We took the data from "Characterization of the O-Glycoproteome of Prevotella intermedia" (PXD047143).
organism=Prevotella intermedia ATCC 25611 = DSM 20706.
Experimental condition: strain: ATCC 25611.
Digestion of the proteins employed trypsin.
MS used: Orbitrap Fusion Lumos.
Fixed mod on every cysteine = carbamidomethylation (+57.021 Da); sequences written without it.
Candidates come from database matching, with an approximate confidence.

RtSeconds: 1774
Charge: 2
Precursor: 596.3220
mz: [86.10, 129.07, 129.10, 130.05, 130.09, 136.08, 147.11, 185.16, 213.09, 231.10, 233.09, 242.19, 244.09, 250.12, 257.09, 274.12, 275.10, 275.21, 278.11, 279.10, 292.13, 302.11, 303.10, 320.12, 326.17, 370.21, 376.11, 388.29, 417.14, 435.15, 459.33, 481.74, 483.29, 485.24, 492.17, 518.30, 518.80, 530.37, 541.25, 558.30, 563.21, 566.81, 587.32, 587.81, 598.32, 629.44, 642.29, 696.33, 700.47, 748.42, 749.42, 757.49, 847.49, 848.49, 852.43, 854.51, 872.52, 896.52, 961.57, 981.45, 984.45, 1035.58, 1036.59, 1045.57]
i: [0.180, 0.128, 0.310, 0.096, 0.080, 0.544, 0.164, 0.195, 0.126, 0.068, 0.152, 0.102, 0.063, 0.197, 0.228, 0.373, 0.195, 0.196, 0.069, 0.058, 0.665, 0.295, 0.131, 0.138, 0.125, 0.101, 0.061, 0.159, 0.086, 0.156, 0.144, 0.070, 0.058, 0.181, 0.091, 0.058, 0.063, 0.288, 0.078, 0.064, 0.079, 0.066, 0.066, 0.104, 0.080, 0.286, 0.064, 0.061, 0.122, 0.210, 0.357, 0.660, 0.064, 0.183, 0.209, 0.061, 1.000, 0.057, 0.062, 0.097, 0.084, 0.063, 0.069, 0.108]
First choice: [+42.0106]-NYDGAVAALKK
P(correct): 0.70
Other contenders: something else, 0.30
Neutral mass: 1190.629 Da
Fragment assignments:
  147.11 y1
  275.21 y2
  388.29 y3
  459.33 y4
  530.37 y5
  629.44 y6
  700.47 y7
  757.49 y8
  872.52 y9
  1035.58 y10
  518.30 y10++
  320.12 b2
  435.15 b3
  492.17 b4
  563.21 b5
  129.10 y1-H2O
  130.09 y1-NH3
  854.51 y9-H2O
  302.11 b2-H2O
  303.10 b2-NH3
  417.14 b3-H2O
  129.07 a1
  292.13 a2
  587.32 p-H2O++
  587.81 p-NH3++
  242.19 int(LK)
  244.09 int(DGA)
  279.10 int(YD)
  86.10 imm(L/I)
  136.08 imm(Y)
  518.80 y10++ M+1
  1036.59 y10 M+1